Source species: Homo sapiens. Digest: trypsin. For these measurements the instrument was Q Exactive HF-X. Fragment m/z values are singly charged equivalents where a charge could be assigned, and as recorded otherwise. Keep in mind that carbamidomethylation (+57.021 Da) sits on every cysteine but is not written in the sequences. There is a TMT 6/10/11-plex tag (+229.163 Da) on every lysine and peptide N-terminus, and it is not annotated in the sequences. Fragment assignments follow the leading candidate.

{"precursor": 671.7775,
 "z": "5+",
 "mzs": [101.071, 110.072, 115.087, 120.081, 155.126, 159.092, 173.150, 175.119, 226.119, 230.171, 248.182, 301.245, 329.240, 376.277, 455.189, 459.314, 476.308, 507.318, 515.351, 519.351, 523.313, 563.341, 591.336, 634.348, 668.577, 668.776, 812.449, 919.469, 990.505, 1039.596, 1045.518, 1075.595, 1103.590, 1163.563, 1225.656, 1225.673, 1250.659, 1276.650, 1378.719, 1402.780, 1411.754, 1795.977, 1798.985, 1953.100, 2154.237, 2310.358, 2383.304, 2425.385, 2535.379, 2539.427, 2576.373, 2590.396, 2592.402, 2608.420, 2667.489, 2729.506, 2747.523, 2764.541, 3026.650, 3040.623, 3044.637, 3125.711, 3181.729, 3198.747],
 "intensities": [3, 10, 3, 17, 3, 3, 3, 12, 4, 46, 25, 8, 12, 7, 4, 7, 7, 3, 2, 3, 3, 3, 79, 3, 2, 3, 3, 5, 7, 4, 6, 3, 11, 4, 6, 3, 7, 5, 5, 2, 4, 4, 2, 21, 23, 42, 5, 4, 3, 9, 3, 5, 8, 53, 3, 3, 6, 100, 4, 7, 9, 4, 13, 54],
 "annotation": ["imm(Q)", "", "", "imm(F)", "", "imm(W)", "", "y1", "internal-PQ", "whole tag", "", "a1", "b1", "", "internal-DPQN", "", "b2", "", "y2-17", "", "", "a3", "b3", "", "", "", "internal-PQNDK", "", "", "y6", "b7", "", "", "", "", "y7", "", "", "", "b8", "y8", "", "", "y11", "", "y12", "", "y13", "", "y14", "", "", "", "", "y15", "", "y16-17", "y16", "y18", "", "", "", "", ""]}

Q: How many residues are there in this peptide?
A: Length: 19 residues.

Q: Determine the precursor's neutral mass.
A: 3353.851 Da [(m/z − 1.00728) × 5].

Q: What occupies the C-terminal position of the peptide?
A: It is arginine (R).

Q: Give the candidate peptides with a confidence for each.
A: VFDPQNDKPSKWWTCFVKR
Posterior probability: 0.99

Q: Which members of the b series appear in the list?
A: b1, b2, b3, b7 and b8.

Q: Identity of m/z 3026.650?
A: The ion y18 gives the peak at m/z 3026.650; it corresponds to the last 18 residues (FDPQNDKPSKWWTCFVKR), charge 1+.